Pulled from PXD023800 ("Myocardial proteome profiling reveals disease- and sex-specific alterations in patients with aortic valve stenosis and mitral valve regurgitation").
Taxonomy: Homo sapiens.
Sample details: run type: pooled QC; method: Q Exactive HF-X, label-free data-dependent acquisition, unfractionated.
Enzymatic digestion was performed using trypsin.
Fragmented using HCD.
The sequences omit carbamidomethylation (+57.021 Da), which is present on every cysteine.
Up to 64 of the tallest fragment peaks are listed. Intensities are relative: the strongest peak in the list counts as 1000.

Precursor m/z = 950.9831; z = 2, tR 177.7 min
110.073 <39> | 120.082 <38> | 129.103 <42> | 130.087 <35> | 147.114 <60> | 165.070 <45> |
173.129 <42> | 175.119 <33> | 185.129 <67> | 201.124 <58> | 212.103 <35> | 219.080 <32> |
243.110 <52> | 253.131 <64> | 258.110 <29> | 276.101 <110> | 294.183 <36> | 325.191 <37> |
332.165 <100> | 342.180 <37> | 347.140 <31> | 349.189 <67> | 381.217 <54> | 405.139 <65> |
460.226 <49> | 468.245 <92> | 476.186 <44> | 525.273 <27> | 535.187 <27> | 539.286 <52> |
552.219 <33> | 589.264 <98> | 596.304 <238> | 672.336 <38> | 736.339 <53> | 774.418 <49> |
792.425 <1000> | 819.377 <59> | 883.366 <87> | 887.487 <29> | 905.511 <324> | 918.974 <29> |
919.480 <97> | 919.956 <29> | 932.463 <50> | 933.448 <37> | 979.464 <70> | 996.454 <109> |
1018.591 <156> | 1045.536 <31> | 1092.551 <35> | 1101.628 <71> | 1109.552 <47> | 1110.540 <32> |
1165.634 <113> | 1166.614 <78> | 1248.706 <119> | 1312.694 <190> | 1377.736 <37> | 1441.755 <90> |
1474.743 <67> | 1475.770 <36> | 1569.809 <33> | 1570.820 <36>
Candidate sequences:
1) LAM[+15.9949]QEFM[+15.9949]ILPVGASSFK (confidence 99%)
PTMs: oxidation on M3 and oxidation on M7
Molecular formula: C86H137N19O25S2
Monoisotopic mass: 1899.9474 Da
Error: +2.2 ppm
Intensity explained: 78%
Cleavages seen: 14 of 16
From protein: Beta-enolase (ENO3, P13929)
Location: 163-179
Species: Homo sapiens
Annotation: 120.082 imm F; 129.103 y1-18; 130.087 y1-17; 147.114 y1; 185.129 b2; 219.080 int. AM[+15.9949]; 258.110 int. QE; 276.101 int. M[+15.9949]Q; 294.183 y2; 325.191 int. PVGA; 332.165 b3; 347.140 int. AM[+15.9949]Q; 381.217 y3; 460.226 b4; 468.245 y4; 476.186 int. AM[+15.9949]QE; 525.273 b5-64; 539.286 y5; 552.219 int. M[+15.9949]QEF; 589.264 b5; 596.304 y6; 672.336 b6-64; 736.339 b6; 774.418 y8-18; 792.425 y8; 819.377 b7-64; 883.366 b7; 887.487 y9-18; 905.511 y9; 932.463 b8-64; 996.454 b8; 1018.591 y10; 1045.536 b9-64; 1101.628 y11-64; 1109.552 b9; 1165.634 y11; 1248.706 y12-64; 1312.694 y12; 1441.755 y13; 1569.809 y14; 1570.820 y14 13C